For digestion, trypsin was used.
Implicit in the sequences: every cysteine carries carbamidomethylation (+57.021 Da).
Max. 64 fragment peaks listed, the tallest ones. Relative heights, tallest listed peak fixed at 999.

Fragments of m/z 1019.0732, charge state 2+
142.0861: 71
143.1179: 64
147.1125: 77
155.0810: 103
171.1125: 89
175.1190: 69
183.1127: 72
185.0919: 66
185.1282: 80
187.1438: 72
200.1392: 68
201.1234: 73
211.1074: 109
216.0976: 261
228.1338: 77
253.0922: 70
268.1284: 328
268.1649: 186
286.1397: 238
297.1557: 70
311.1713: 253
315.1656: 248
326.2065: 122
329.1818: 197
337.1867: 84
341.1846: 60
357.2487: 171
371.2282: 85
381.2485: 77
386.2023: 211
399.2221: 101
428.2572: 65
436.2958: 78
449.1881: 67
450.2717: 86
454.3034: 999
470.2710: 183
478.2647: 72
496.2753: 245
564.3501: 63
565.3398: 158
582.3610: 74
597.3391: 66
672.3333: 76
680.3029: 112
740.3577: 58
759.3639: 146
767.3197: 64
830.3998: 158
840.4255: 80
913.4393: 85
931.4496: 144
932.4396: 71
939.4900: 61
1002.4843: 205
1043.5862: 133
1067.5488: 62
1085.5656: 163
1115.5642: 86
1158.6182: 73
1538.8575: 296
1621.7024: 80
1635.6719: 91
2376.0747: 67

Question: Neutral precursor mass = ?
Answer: The expression (m/z − 1.00728) × 2 evaluates to 2036.132 Da.

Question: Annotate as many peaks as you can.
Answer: 147.1125 [y1 +K]; 357.2487 [y3 +PL]; 454.3034 [y4 +P]; 582.3610 [y5 +Q]; 1043.5862 [y9]; 1158.6182 [y10 +D]; 1538.8575 [y14]; 201.1234 [b2 +IS]; 329.1818 [b3 +Q]; 565.3398 [y5-NH3]; 183.1127 [b2-H2O]; 311.1713 [b3-H2O]; 268.1649 [internal-VAP]; 297.1557 [internal-SQV-H2O]; 315.1656 [internal-SQV]; 381.2485 [internal-PGLL]; 386.2023 [internal-SQVA]; 399.2221 [internal-GLLD]; 496.2753 [internal-PGLLD]

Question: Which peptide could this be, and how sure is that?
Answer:
#1 ISQVAPGLLDFNTVQPPLK - almost certain, 99%

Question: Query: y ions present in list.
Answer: y1, y3, y4, y5, y9, y10 and y14.

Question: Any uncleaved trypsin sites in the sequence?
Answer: None.

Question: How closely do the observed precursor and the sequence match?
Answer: That is an error of +0.6 ppm, since the calculated m/z is 1019.0726.